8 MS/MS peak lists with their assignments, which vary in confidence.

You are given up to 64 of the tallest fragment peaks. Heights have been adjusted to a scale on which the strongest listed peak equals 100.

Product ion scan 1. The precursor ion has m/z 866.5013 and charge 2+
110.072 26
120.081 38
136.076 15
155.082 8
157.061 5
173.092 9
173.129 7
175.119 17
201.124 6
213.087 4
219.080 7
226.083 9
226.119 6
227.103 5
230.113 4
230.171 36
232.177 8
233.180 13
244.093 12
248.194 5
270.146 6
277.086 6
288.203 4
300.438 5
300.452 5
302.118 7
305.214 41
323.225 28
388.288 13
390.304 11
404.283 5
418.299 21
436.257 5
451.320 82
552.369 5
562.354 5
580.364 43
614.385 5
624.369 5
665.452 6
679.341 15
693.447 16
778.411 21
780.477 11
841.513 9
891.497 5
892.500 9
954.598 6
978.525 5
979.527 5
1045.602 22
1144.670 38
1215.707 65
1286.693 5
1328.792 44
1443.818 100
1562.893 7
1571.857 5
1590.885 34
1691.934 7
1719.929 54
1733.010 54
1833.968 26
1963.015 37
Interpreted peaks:
whole tag: 305.214
b1+: 436.257
y1+: 451.320
y2-NH3+: 624.369
b3+: 679.341
b4+: 778.411
y4+: 841.513
b5+: 891.497
y5+: 954.598
b6+: 978.525
b6+ iso1: 979.527
Call: (+304.21)-MNEVISLW(+3.99)K(+304.21)
Confidence in the match: tentative, 40%

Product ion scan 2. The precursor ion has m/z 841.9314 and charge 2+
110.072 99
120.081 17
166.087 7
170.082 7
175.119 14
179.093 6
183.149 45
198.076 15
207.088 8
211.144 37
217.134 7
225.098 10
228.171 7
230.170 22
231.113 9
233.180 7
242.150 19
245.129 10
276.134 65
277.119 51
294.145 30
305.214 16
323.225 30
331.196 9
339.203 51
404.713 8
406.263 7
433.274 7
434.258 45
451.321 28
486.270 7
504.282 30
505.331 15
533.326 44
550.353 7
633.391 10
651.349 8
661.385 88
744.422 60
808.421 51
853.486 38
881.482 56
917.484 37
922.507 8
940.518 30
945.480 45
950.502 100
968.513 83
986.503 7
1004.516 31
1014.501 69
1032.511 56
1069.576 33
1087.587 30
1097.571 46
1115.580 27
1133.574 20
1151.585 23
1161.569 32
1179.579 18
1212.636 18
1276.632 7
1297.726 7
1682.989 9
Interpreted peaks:
Imm-H: 110.072
Imm-F: 120.081
y1+: 166.087
y2-H2O+: 276.134
y2-NH3+: 277.119
y2+: 294.145
whole tag: 305.214
internal PLQ: 339.203
a1+: 406.263
b1+: 434.258
y4-H2O+: 486.270
y4+: 504.282
a2+: 505.331
b2+: 533.326
a3+: 633.391
y5+: 651.349
b3+: 661.385
b4-CH4SO+: 744.422
b4+: 808.421
b5-CH4SO+: 881.482
a5+: 917.484
b5+: 945.480
b6-CH4SO+: 968.513
a6+: 1004.516
b6-H2O+: 1014.501
b6+: 1032.511
b7-CH4SO+: 1115.580
a7+: 1151.585
b7-H2O+: 1161.569
b7+: 1179.579
b8-CH4SO+: 1212.636
b8+: 1276.632
Call: (+304.21)-EVQM(+15.99)HSFPLQF
Confidence in the match: confident, 99%
Modified residues: a TMTpro tag on the N-terminus and oxidation on M4
Share of listed intensity explained: 65%
Bond coverage: 10 of 10
Taxon: Homo sapiens

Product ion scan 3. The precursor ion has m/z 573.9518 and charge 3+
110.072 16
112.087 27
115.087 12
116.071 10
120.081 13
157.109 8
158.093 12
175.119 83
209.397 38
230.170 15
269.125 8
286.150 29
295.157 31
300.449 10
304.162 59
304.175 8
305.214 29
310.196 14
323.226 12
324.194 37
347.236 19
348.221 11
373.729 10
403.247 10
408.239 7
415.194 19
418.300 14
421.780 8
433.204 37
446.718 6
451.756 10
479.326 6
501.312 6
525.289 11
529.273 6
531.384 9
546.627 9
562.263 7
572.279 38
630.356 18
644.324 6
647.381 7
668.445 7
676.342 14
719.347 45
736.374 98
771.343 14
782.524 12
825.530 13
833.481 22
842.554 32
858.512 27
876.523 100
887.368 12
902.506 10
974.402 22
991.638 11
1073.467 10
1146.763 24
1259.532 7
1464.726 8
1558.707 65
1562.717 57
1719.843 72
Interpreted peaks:
Imm-R-NH3: 112.087
Imm-F: 120.081
y1-H2O+: 157.109
y1-NH3+: 158.093
y1+: 175.119
y2-H2O+: 286.150
y4++: 295.157
y2+: 304.162
internal FR: 304.175
whole tag: 305.214
b3++: 324.194
b4++: 373.729
b5-H2O++: 408.239
y3-H2O+: 415.194
y3+: 433.204
b2-NH3+: 501.312
internal FREE: 562.263
y4-NH3+: 572.279
b3-NH3+: 630.356
b8++: 644.324
b3+: 647.381
y5-NH3+: 719.347
y5+: 736.374
b5+: 833.481
y6+: 887.368
y7+: 974.402
y8+: 1073.467
y10+: 1259.532
precursor+: 1719.843
Call: (+304.21)-RGEVSC(+47.98)FREER
Confidence in the match: fairly confident, 90%
Modified residues: a TMTpro tag on the N-terminus and trioxidation on C6
Share of listed intensity explained: 55%
Bond coverage: 9 of 10
Taxon: Homo sapiens

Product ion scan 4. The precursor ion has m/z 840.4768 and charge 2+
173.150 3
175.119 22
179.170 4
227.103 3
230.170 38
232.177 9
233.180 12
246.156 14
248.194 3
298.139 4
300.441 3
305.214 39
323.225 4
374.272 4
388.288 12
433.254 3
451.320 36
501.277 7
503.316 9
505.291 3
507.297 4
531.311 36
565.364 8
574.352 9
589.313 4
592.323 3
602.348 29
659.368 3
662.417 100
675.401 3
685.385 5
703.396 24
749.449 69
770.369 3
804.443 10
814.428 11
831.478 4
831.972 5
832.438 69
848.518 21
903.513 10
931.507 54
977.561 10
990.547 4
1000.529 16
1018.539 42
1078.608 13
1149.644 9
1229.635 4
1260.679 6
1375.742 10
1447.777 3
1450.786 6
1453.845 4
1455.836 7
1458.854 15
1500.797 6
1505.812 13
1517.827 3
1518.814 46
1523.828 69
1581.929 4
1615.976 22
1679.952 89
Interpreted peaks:
whole tag: 305.214
a1+: 374.272
y1+: 451.320
a2+: 503.316
b2+: 531.311
y2+: 565.364
a3+: 574.352
b3+: 602.348
y3+: 662.417
a4+: 675.401
b4-H2O+: 685.385
b4+: 703.396
y4+: 749.449
a5+: 804.443
b5-H2O+: 814.428
precursor-H2O++: 831.478
precursor-NH3++: 831.972
b5+: 832.438
y5+: 848.518
a6+: 903.513
b6+: 931.507
y6+: 977.561
a7+: 990.547
b7-H2O+: 1000.529
b7+: 1018.539
y7+: 1078.608
y8+: 1149.644
b9+: 1229.635
y9-H2O+: 1260.679
precursor+: 1679.952
Call: (+304.21)-PEATEVSPNK(+304.21)
Confidence in the match: confident, 99%
Modified residues: a TMTpro tag on the N-terminus and a TMTpro tag on K10
Share of listed intensity explained: 67%
Bond coverage: 8 of 9
Taxon: Homo sapiens

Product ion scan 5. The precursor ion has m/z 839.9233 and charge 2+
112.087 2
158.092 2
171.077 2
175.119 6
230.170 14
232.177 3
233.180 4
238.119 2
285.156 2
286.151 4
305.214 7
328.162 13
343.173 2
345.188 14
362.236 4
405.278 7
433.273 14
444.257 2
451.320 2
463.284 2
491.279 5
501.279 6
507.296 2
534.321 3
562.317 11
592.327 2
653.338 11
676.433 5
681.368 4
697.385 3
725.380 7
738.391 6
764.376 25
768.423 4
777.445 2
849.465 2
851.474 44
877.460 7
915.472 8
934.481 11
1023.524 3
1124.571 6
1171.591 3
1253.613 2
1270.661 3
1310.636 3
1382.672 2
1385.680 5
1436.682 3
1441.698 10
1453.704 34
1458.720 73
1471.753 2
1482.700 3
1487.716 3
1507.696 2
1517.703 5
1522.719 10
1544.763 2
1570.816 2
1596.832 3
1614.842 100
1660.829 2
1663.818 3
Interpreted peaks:
Imm-R-NH3: 112.087
y1-NH3+: 158.092
y1+: 175.119
whole tag: 305.214
y3-NH3+: 328.162
y3+: 345.188
b1+: 362.236
y4+: 444.257
a2+: 463.284
b2+: 491.279
y5+: 501.279
b3+: 592.327
y7-CH4SO+: 681.368
y8-CH4SO+: 738.391
b5+: 764.376
a6+: 849.465
y9-CH4SO+: 851.474
b6+: 877.460
y9+: 915.472
b7+: 934.481
y11-CH4SO+: 1023.524
y12-CH4SO+: 1124.571
b10-CH4SO+: 1171.591
y13-CH4SO+: 1253.613
b11-CH4SO+: 1270.661
Call: (+304.21)-GETGDLGPM(+15.99)GVP(+15.99)GR
Confidence in the match: leaning, 65%
Other possibilities: (+304.21)-GETGDLGP(+15.99)MGVP(+15.99)GR - doubtful, 10%

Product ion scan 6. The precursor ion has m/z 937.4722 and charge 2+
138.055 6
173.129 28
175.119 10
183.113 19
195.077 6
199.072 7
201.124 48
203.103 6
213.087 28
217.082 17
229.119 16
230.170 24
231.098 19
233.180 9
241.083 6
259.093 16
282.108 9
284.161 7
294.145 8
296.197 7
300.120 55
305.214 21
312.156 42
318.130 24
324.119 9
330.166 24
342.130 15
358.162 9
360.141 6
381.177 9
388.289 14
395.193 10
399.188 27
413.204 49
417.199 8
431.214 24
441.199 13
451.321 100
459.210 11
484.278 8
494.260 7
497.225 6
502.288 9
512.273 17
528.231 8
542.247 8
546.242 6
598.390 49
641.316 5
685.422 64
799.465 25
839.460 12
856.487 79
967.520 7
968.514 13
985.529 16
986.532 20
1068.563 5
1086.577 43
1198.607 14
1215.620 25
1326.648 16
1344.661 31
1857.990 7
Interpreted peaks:
a2+: 173.129
b2-H2O+: 183.113
internal SE-H2O: 199.072
b2+: 201.124
internal ET-CO: 203.103
internal ET-H2O: 213.087
internal SE: 217.082
internal VE: 229.119
internal ET: 231.098
internal EE-H2O: 241.083
internal EE: 259.093
internal SET-H2O: 300.120
whole tag: 305.214
b3-H2O+: 312.156
internal SET: 318.130
b3+: 330.166
internal EET-H2O: 342.130
internal VEE: 358.162
internal EET: 360.141
b4-H2O+: 413.204
internal SETV: 417.199
b4+: 431.214
y1+: 451.321
internal ETVE: 459.210
b5-H2O+: 512.273
y2+: 598.390
b6-H2O+: 641.316
y3+: 685.422
y4+: 799.465
y5-NH3+: 839.460
y5+: 856.487
y6-H2O+: 967.520
y6+: 985.529
y7-H2O+: 1068.563
y7+: 1086.577
y8+: 1215.620
y9-H2O+: 1326.648
y9+: 1344.661
Call: LSETVEETEGNSFK(+304.21)
Confidence in the match: confident, 99%
Modified residues: a TMTpro tag on K14
Share of listed intensity explained: 78%
Bond coverage: 12 of 13
Taxon: Homo sapiens

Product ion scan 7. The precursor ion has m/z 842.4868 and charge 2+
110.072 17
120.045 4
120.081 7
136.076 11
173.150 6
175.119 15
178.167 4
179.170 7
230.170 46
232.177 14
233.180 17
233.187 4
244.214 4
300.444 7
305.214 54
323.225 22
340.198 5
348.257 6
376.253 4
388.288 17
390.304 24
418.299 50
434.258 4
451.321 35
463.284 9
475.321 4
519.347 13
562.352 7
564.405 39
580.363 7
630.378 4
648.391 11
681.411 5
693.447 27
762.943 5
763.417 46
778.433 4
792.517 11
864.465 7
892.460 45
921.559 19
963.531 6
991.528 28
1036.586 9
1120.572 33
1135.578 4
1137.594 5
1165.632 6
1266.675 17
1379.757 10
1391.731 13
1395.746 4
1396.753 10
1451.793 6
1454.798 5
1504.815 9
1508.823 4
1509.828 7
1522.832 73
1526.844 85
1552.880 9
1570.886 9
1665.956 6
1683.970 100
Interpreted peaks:
whole tag: 305.214
a1+: 390.304
b1+: 418.299
b2+: 519.347
y2+: 564.405
b3-H2O+: 630.378
b3+: 648.391
y3+: 693.447
b4+: 763.417
y4+: 792.517
a5+: 864.465
b5+: 892.460
y5+: 921.559
a6+: 963.531
b6+: 991.528
y6+: 1036.586
b7+: 1120.572
y7+: 1165.632
y8+: 1266.675
b8+: 1552.880
precursor+: 1683.970
Call: (+304.21)-LTEDEVEK(+304.21)L
Confidence in the match: confident, 99%
Modified residues: a TMTpro tag on the N-terminus and a TMTpro tag on K8
Share of listed intensity explained: 50%
Bond coverage: 8 of 8
Taxon: Homo sapiens

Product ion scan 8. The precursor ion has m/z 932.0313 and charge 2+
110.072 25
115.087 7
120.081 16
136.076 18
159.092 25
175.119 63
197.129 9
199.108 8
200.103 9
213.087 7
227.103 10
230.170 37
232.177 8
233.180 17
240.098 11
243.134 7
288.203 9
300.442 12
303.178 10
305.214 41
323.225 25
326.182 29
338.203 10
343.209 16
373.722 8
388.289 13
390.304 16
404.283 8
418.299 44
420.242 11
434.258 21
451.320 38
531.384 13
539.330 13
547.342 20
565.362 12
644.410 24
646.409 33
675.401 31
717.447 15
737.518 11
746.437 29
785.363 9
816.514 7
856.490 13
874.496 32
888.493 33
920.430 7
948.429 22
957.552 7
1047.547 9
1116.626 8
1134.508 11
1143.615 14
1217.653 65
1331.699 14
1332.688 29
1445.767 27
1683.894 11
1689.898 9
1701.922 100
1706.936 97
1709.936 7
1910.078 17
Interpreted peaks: nothing assigned
Call: no peptide assigned

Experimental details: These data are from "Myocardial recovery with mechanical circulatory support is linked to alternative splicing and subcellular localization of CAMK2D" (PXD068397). Origin (species): Homo sapiens. The proteins were cleaved with trypsin. Recorded on Q Exactive HF-X. Fragments with a clear isotope pattern were recalculated as singly charged ions.